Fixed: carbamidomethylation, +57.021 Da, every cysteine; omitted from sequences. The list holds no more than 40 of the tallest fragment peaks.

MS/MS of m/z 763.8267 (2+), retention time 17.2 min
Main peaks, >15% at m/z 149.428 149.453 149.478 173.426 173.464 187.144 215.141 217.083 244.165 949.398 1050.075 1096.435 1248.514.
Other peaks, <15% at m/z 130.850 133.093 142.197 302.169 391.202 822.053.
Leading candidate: TLSEM(ox)TNNNDM(ox)PK
Confidence: very strong
Competing matches: none in contention
Mods: oxidation on M5 and oxidation on M11 | Elemental formula: C59H99N17O26S2 | Intensity explained: 55% | Cleavages seen: 6 of 12 | Taxon: Fusobacterium nucleatum | Order taken from the database: T1-L2, T6-D10, P12-K13
Peak assignments: 187.144 = a2+; 215.141 = b2+; 217.083 = int SE; 244.165 = y2+; 302.169 = b3+; 391.202 = y3+; 949.398 = y8+; 1096.435 = y9+; 1248.514 = y11-CH4SO+

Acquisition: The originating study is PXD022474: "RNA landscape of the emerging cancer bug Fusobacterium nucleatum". The sample is from Fusobacterium nucleatum subsp. nucleatum ATCC 23726. Recorded for this sample: strain: ATCC 23726. The proteins were cleaved with trypsin. Instrument: Orbitrap Fusion (fragmentation by HCD).